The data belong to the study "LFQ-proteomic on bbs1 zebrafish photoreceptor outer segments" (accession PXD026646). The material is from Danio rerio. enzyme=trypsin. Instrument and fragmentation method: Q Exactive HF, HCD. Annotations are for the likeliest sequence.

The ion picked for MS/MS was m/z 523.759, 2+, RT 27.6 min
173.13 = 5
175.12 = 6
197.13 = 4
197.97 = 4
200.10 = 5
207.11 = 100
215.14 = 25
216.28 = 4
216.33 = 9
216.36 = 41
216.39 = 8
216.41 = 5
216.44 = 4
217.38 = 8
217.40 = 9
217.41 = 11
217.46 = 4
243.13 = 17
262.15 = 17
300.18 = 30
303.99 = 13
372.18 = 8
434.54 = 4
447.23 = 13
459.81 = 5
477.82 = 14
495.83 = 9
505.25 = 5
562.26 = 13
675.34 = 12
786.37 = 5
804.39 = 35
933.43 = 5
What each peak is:
  175.12 y1+
  215.14 a2+
  243.13 b2+
  262.15 y2+
  372.18 b3+
  447.23 y4+
  562.26 y5+
  675.34 y6+
  786.37 y7-H2O+
  804.39 y7+
  933.43 y8+
Candidate: LEELDANSR (99%)
Elemental formula: C42H71N13O18; Calculated mass: 1045.5040 Da; Measured neutral mass: 1045.503 Da; Residues whose order the peaks leave open: A6-N7